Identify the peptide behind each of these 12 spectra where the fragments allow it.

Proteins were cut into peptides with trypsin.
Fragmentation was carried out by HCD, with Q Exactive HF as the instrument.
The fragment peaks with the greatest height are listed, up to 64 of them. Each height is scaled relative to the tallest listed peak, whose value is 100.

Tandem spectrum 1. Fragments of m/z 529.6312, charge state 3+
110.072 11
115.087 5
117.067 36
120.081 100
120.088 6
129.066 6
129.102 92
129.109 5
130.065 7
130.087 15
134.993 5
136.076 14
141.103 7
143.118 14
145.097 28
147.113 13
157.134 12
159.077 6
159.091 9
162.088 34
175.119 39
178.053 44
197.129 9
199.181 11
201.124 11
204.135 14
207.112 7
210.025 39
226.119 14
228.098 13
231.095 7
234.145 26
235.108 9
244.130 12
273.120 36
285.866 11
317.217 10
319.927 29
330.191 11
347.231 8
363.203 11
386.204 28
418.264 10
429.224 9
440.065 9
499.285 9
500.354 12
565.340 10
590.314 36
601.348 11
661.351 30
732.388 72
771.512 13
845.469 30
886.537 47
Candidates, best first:
- [Carbamidomethyl]-SQLIDKIAAGADISK	moderate, 70%
Ion assignments: y1-H2O at 129.102, y8 at 732.388, b2 at 273.120, a1 at 117.067, y6 at 590.314, y9 at 845.469, y7 at 661.351, b3 at 386.204, y2 at 234.145, y1-NH3 at 130.087, y1 at 147.113, y12++ at 601.348, b4 at 499.285, y3 at 347.231

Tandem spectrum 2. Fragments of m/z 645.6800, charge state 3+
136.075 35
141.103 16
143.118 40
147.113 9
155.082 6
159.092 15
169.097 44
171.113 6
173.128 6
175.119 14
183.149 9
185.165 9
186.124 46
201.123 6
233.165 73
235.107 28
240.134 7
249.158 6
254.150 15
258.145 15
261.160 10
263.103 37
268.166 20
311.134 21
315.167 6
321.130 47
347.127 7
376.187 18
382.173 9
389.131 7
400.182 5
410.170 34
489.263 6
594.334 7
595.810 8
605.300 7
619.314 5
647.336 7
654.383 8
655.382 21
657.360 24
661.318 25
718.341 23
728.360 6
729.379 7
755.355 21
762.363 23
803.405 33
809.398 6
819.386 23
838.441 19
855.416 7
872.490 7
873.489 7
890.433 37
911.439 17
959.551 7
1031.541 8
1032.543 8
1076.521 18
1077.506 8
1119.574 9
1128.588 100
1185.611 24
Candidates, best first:
- IFDFVKPGVITGD[Carbamidomethyl]DVQK	low, 40%
- IFDFVK[Carbamidomethyl]PGVITGDDVQK	very low, 25%
- IFDFVKPGVITGDD[Carbamidomethyl]VQK	very low, 5%
The doubt is over which residue is modified.
Ion assignments, taking the likeliest candidate: a2 at 233.165, int FDF at 410.170, y5 at 661.318, y12++ at 657.360, y11 at 1185.611, y7 at 819.386, y6 at 718.341, b3 at 376.187, y2-NH3 at 258.145, int PGV at 254.150, b2 at 261.160, y1 at 147.113, y9 iso1 at 1032.543, y9 at 1031.541, y4 at 489.263

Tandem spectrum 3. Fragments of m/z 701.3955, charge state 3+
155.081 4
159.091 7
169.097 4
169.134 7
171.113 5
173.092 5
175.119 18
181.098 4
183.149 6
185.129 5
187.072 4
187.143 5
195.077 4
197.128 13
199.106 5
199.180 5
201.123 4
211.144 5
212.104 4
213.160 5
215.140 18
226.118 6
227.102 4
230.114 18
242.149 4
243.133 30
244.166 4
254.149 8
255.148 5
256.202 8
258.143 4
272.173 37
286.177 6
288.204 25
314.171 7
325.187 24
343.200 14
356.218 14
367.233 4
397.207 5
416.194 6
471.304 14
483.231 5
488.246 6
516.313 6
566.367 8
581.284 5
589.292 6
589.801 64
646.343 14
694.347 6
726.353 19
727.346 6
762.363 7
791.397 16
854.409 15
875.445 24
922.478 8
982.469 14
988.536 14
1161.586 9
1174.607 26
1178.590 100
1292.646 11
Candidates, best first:
- LGITALELLPVQQHSSE[Methyl]PR	moderate, 65%
Ion assignments: y10 at 1178.590, y10++ at 589.801, y2 at 272.173, int LE at 243.133, int PVQ at 325.187, y6 at 726.353, y1 at 175.119, int IT at 215.140, y7 at 854.409, int GITA at 343.200, y11++ at 646.343, int LEL at 356.218, y8 at 982.469, int PV at 197.128, a3 at 256.202, int ALE at 314.171, int PV-CO at 169.134, int LP-CO at 183.149, y5 at 589.292, int ITA at 286.177, int TA at 173.092, int LP at 211.144, int IT-CO at 187.143, y2-NH3 at 255.148, y8-NH3++ at 483.231, y10-NH3++ at 581.284, b2 at 171.113, int AL at 185.129, b4-H2O at 367.233, int TA-H2O at 155.081

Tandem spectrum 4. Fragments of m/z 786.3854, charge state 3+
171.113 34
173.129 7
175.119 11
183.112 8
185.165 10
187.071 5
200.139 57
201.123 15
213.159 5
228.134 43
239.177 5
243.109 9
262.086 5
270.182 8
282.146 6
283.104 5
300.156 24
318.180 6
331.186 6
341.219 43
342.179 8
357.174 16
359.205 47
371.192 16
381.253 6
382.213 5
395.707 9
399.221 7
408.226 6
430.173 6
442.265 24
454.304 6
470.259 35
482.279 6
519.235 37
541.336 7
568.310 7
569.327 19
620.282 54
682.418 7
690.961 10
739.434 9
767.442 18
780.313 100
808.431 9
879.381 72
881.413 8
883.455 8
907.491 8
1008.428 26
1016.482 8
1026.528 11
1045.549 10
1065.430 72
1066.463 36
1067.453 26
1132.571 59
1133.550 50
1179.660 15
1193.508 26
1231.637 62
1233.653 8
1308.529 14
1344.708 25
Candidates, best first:
- AVEGLILGFFNQGEVC[Carbamidomethyl]TC[Carbamidomethyl]PSR as its M+3 isotope	moderate, 80%
- AVEGLILGFFN[Deamidated]QGEVC[Carbamidomethyl]TC[Carbamidomethyl]PSR as its M+2 isotope	very low, 15%
A deamidated peptide is hard to tell from a heavier isotope of the unmodified one.
Ion assignments, taking the likeliest candidate: y6 at 780.313, y7 at 879.381, y5 at 620.282, y20-NH3++ at 1133.550, y3 at 359.205, y4 at 519.235, b5 at 470.259, b2 at 171.113, y8 at 1008.428, y10 at 1193.508, b3 at 300.156, a5 at 442.265, b4 at 357.174, y1 at 175.119, int NQ at 243.109, y3-NH3 at 342.179, int VEGL at 399.221, b3-H2O at 282.146, int LGF at 318.180, int EG at 187.071, int C[Carbamidomethyl]T at 262.086

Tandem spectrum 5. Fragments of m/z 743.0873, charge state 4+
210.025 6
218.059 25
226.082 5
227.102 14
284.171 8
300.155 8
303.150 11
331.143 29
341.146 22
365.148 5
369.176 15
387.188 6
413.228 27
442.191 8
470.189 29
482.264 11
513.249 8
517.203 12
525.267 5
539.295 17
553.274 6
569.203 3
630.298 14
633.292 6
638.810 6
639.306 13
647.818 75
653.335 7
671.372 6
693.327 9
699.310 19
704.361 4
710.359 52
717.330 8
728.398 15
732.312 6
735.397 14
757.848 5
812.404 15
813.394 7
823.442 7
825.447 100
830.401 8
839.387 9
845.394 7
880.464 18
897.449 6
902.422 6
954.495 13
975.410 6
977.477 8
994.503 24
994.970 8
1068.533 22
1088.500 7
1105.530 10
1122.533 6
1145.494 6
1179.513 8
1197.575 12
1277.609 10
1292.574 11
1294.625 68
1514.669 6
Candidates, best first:
- LGWSQYHDTGFYGN[Deamidated]GYQNGIGNGPTHK	moderate, 80%
Ion assignments: y7 at 710.359, y10 at 994.503, y9 at 880.464, y5 at 539.295, int YHDT at 517.203, y4 at 482.264, b11 at 1292.574, y11-NH3 at 1105.530, y7-NH3 at 693.327, y16++ at 839.387, y10-NH3 at 977.477, b6-H2O at 717.330, y2 at 284.171, y8 at 823.442, y6 at 653.335, b9 at 1088.500, b10 at 1145.494, y11-NH3++ at 553.274, y15 at 1514.669, y15++ at 757.848

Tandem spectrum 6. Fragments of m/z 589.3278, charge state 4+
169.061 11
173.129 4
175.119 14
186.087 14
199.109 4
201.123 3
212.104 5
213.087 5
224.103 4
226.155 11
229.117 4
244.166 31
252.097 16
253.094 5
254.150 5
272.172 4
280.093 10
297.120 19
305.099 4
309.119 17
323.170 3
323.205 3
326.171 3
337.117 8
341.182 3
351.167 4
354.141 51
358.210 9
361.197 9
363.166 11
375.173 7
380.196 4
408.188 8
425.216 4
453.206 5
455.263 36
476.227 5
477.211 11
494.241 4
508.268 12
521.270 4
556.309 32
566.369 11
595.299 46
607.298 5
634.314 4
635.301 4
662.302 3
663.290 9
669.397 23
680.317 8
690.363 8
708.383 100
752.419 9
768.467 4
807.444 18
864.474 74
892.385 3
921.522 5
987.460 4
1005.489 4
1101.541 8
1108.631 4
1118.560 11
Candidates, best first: no peptide assigned

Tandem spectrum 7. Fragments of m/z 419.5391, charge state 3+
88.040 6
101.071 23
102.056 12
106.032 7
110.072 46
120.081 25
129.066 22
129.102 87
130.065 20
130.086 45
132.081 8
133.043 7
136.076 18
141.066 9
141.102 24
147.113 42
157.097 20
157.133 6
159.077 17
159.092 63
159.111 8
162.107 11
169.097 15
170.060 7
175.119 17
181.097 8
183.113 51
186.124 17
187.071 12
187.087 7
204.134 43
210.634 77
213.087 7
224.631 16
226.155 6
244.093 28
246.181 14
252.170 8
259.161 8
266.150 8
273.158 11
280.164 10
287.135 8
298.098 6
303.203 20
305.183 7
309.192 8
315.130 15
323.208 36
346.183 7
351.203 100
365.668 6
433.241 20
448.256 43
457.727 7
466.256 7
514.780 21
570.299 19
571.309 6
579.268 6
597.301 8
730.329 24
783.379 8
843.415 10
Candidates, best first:
- VGADAVC[Propionamide]HGATGK	moderate, 70%
Ion assignments: a2 at 129.102, H immonium at 110.072, y1-NH3 at 130.086, y2 at 204.134, y1 at 147.113, int GAD at 244.093, y5 at 433.241, b2 at 157.097, y6 at 570.299, y2-H2O at 186.124, int GADA at 315.130, y8 at 843.415, int GATG at 287.135, y3 at 305.183, y9++ at 457.727, y12++ at 579.268, D immonium at 88.040

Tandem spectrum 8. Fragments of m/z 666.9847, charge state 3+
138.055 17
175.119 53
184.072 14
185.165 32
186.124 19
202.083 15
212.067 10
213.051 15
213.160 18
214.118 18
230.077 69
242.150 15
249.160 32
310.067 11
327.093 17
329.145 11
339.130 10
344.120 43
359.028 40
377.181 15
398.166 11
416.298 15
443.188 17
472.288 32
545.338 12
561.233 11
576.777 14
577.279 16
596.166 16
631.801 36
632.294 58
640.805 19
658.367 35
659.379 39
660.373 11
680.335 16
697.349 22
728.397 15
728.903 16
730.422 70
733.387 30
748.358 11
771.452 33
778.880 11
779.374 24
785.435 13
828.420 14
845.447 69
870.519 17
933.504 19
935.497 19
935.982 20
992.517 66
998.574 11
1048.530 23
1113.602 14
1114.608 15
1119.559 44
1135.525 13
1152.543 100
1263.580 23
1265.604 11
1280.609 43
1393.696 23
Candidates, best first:
- GD[Carbamidomethyl]NVYLQC[Carbamidomethyl]FDANELKR	low, 40%
- [Carbamidomethyl]-GDNVYLQC[Carbamidomethyl]FDANELKR	very low, 30%
The doubt is over which residue is modified.
Ion assignments, taking the likeliest candidate: y9 at 1152.543, y6 at 730.422, b2 at 230.077, y7 at 845.447, y8 at 992.517, y10-NH3++ at 632.294, y1 at 175.119, b3 at 344.120, y10 at 1280.609, y5 at 659.379, y10-H2O++ at 631.801, y11 at 1393.696, y10-NH3 at 1263.580, y11++ at 697.349, y10++ at 640.805, int NV-CO at 186.124, int NV at 214.118, b3-NH3 at 327.093, b4 at 443.188, y9++ iso1 at 577.279, y3 at 416.298, int LQ at 242.150, int NVY at 377.181, a2 at 202.083, y9++ at 576.777, y13++ at 828.420, y9-NH3 at 1135.525, y4 at 545.338, y12++ at 778.880, b2-H2O at 212.067

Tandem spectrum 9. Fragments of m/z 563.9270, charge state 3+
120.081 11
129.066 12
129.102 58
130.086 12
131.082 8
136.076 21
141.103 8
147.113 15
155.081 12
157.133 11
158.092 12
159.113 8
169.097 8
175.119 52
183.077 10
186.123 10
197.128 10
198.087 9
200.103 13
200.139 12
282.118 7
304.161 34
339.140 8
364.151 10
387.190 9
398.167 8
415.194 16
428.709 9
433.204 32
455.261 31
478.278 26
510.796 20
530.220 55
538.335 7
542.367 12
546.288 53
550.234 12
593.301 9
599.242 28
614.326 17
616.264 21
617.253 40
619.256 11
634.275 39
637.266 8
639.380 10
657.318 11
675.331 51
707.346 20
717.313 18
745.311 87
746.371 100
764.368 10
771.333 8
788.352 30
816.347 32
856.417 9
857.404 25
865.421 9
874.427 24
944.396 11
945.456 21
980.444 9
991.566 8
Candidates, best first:
- REEDSQAQAEVE[Methyl]ER	low, 45%
- REEDSQAQAE[Methyl]VEER	very low, 15%
The doubt is over which residue is modified.
Ion assignments, taking the likeliest candidate: y6 at 746.371, b6 at 745.311, b4 at 530.220, y4 at 546.288, y1 at 175.119, y5 at 675.331, b5 at 617.253, y2 at 304.161, b7 at 816.347, a7 at 788.352, b5-H2O at 599.242, y7-NH3 at 857.404, y7 at 874.427, y8 at 945.456, a6 at 717.313, b3 at 415.194, int QA at 200.103, y1-NH3 at 158.092, y5-H2O at 657.318, b6-H2O++ at 364.151, y7-H2O++ at 428.709, y7-H2O at 856.417, b3-NH3 at 398.167

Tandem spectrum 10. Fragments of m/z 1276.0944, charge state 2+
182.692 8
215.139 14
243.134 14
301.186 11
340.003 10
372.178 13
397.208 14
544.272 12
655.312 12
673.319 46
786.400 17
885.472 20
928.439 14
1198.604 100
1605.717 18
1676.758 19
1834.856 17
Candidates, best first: no reliable match

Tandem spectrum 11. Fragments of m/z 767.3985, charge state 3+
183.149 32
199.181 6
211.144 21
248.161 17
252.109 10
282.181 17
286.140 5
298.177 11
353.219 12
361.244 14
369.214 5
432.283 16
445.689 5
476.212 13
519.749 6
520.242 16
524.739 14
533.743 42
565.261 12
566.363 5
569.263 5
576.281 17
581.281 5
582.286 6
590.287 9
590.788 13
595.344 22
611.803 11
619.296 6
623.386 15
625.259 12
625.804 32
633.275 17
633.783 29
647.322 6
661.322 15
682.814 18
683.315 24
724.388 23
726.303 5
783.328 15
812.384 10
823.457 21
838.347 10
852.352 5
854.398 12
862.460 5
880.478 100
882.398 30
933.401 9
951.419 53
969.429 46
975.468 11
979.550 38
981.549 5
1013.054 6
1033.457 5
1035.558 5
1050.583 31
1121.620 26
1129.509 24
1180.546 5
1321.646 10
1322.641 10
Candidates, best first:
- [Carbamidomethyl]-LSDHDTGVSPLAAVGVEYALTK	very low, 30%
- LSDH[Carbamidomethyl]DTGVSPLAAVGVEYALTK	very low, 25%
- LSD[Carbamidomethyl]HDTGVSPLAAVGVEYALTK	very low, 10%
- LSDHD[Carbamidomethyl]TGVSPLAAVGVEYALTK	very low, 10%
The doubt is over which residue is modified.
Ion assignments, taking the likeliest candidate: y8 at 880.478, b9-H2O at 951.419, b9 at 969.429, b10++ at 533.743, y9 at 979.550, b12++ at 625.804, int PL-CO at 183.149, y10 at 1050.583, b8 at 882.398, y11 at 1121.620, y6 at 724.388, y5 at 595.344, y7 at 823.457, int PL at 211.144, int PLA at 282.181, y2 at 248.161, y4 at 432.283, b7 at 783.328, b13++ at 661.322, b10-H2O++ at 524.739, y3 at 361.244, b9-H2O++ at 476.212, b11++ iso1 at 590.788, b5 at 625.259, a8 at 854.398, int PLAA at 353.219, y5++ at 298.177, b13 iso1 at 1322.641, b13 at 1321.646, b11++ at 590.287, b6 at 726.303, int SPLA at 369.214, b11-H2O++ at 581.281, y8-H2O at 862.460, int GVE at 286.140

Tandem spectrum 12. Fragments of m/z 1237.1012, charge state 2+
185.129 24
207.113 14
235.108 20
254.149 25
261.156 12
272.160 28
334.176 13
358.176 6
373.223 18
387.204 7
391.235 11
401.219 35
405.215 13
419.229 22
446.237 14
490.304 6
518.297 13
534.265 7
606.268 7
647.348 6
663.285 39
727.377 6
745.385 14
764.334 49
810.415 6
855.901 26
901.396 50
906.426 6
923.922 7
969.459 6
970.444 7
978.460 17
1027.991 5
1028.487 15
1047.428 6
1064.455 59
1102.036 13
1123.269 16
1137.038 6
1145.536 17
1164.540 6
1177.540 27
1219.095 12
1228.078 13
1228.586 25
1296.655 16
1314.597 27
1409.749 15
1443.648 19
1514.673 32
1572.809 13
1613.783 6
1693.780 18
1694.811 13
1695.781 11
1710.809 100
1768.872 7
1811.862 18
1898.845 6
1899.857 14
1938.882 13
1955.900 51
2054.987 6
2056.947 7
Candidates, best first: none found